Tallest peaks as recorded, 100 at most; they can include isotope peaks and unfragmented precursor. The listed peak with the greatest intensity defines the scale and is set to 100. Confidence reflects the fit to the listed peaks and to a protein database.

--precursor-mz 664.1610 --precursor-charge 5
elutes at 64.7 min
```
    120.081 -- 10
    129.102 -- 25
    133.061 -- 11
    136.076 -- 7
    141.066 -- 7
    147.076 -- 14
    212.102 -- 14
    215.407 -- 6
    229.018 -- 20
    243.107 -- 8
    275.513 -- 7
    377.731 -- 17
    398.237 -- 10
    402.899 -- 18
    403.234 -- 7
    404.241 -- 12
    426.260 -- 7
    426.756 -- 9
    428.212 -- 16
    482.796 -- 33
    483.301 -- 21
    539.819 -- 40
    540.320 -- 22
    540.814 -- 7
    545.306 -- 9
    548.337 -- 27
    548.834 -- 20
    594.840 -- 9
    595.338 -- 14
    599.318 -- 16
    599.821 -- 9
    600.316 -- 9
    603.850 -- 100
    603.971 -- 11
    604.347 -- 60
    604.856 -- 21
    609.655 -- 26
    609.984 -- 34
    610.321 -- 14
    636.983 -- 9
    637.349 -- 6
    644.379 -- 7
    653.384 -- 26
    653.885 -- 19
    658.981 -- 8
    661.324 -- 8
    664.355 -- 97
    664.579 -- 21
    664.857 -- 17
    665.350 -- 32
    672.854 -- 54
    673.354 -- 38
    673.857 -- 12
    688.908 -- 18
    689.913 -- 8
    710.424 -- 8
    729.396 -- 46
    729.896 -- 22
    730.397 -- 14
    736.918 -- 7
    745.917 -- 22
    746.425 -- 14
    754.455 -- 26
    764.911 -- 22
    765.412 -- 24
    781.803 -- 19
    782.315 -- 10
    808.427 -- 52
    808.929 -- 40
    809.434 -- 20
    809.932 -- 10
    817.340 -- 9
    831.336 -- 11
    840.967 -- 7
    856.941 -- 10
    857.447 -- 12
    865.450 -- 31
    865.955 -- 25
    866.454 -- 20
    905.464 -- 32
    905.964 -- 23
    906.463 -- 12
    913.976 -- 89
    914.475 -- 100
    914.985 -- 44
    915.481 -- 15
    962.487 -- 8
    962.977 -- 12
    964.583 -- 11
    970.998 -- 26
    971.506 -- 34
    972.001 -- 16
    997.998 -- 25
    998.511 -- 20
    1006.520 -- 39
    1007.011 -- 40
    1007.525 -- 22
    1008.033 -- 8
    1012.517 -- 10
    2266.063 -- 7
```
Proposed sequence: KPRTVATPLNQVANPNSAIFGGARPREEVVQ [0.99]
Mods: none
Formula: C144H238N46O44
Precursor mass error: -3.4 ppm
Matched intensity: 69%
From protein: Eukaryotic translation initiation factor 4H (EIF4H, Q15056)
Location: 214-244
Neutral mass: 3315.769 Da
Residues the ladder does not order: K1-T7, G21-V30
Annotation: imm. F (120.081), y1 (147.076), int. NP (212.102), int. NQ (243.107), b7(2+) (377.731), b11(3+) (402.899), b11(3+) 13C (403.234), b8(2+) (426.260), b9(2+) (482.796), b9(2+) 13C (483.301), b10(2+) (539.819), b10(2+) 13C (540.320), b11-H2O(2+) (594.840), b11-NH3(2+) (595.338), y11(2+) (599.318), y11(2+) 13C (599.821), b11(2+) (603.850), b11(2+) 13C (604.347), y17(3+) (609.655), b12-H2O(2+) (644.379), b12(2+) (653.384), b12(2+) 13C (653.885), y12(2+) (672.854), y12(2+) 13C (673.354), y12(2+) 13C2 (673.857), b13(2+) (688.908), y13(2+) (729.396), y13(2+) 13C (729.896), y13(2+) 13C2 (730.397), b14-H2O(2+) (736.918), b14(2+) (745.917), b14(2+) 13C (746.425), b7 (754.455), y14(2+) (764.911), y14(2+) 13C (765.412), y15(2+) (808.427), y15(2+) 13C (808.929), y15(2+) 13C2 (809.434), y15(2+) 13C3 (809.932), y16-NH3(2+) (856.941), y16-NH3(2+) 13C (857.447), y16(2+) (865.450), y16(2+) 13C (865.955), y16(2+) 13C2 (866.454), y17-NH3(2+) (905.464), y17-NH3(2+) 13C (905.964), y17-NH3(2+) 13C2 (906.463), y17(2+) (913.976), y17(2+) 13C (914.475), y17(2+) 13C2 (914.985), y17(2+) 13C3 (915.481), y18-NH3(2+) (962.487), b9 (964.583), y18(2+) (970.998), y18(2+) 13C (971.506), y18(2+) 13C2 (972.001), y19-NH3(2+) (997.998), y19(2+) (1006.520)

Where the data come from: Sample: Homo sapiens. Sample conditions: material: frontal cortex; clinical group: Alzheimer's disease. Cleaved with Lys-N. The instrument was Orbitrap Eclipse, and the fragmentation method was HCD.